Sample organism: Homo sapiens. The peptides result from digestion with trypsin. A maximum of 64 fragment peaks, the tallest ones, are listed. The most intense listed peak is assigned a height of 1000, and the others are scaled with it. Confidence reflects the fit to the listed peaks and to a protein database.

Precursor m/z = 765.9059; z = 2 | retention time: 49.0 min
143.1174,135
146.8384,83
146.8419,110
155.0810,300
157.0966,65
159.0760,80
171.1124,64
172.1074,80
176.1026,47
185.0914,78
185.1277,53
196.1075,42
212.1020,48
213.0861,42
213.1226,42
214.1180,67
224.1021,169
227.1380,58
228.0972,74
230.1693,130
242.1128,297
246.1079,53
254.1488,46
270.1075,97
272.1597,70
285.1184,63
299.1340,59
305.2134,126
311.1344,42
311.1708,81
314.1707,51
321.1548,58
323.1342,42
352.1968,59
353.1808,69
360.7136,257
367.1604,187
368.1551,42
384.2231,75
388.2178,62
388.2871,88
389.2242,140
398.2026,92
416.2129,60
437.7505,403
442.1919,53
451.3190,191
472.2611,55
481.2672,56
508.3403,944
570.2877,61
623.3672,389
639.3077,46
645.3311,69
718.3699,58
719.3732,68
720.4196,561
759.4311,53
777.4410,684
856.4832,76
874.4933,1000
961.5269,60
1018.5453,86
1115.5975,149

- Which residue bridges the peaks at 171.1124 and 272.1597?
  Measured gap 101.0473 versus residue mass 101.0477: a match to threonine (T).

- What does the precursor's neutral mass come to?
  Subtract 1.00728 from the m/z and multiply the result by 2: 1529.797 Da.

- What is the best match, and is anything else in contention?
  GLTGSPGSPGPDGK[TMTpro] (almost certain)

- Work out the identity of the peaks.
  143.1174 a2
155.0810 int(PG)
157.0966 int(SP-CO)
159.0760 int(TG)
171.1124 b2
185.0914 int(SP)
213.0861 int(PD)
224.1021 int(GSP-H2O)
228.0972 int(TGS-H2O)
242.1128 int(GSP)
246.1079 int(TGS)
254.1488 b3-H2O
270.1075 int(GPD)
272.1597 b3
299.1340 int(GSPG)
305.2134 intact tag
311.1708 b4-H2O
367.1604 int(PGPD)
388.2178 a5
398.2026 b5-H2O
416.2129 b5
451.3190 y1
472.2611 y7-H2O 2+
481.2672 y7 2+
508.3403 y2
570.2877 b7
623.3672 y3
639.3077 b8-H2O
720.4196 y4
759.4311 y5-H2O
777.4410 y5
856.4832 y6-H2O
874.4933 y6
961.5269 y7
1018.5453 y8
1115.5975 y9

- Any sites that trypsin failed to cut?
  No.

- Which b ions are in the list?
  b2, b3, b5 and b7.

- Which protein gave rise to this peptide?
  Collagen alpha-1(I) chain (COL1A1, P02452), residues 539 to 552.